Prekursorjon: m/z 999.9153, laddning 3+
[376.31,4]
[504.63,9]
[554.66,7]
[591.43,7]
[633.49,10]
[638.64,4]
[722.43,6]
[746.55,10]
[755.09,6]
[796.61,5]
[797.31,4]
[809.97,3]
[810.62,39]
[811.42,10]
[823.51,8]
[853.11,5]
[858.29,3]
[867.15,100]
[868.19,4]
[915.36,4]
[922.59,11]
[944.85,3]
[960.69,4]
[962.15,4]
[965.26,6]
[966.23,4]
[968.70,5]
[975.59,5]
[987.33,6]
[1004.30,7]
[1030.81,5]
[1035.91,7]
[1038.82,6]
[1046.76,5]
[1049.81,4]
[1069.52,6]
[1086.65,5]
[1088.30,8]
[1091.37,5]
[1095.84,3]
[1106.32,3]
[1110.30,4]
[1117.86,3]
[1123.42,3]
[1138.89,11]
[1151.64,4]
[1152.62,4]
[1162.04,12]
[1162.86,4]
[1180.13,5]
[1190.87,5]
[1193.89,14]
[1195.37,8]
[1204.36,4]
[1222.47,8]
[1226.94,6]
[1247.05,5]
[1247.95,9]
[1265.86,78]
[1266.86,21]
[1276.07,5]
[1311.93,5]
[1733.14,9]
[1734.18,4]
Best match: [TMT6plex]-VK[TMT6plex]DVYVITDQIPVFVTMSQK[TMT6plex] 0.99
Formula: C130[13C]12H232N27[15N]3O37S | Precursor mass error: +0.4 ppm | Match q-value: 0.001 | Observed mass: 2996.724 Da | Order not fixed by the main ion series: V1-V4, Y5-I7, T8-D9, P12-V13
Explained peaks: 867.15 is b11 2+; 1265.86 is y9; 810.62 is b10 2+; 1266.86 is y9 M+1; 922.59 is y6; 1138.89 is b16 2+; 633.49 is y9 2+; 746.55 is b9 2+; 1733.14 is b11; 1247.95 is b18 2+; 823.51 is y5; 1088.30 is b15 2+; 1195.37 is b17-H2O 2+; 591.43 is y3; 1069.52 is y7; 722.43 is y4; 965.26 is b13 2+; 1038.82 is b14 2+; 1311.93 is b19 2+; 1046.76 is b5-NH3; 853.11 is y13-H2O 2+; 1049.81 is y16 2+; 638.64 is b7 2+; 1151.64 is y8-NH3; 1204.36 is b17 2+; 1734.18 is b11 M+1; 376.31 is y1

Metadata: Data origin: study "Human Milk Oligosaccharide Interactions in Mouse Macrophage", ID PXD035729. Organism: Mus musculus. The sample: strain: RAW 264.7; material: macrophage cells; extract: streptavidin enrichment of probe-crosslinked proteins. The sample was digested using trypsin. Fragmented by CID. The fragment scans are low resolution (about ±0.5 m/z).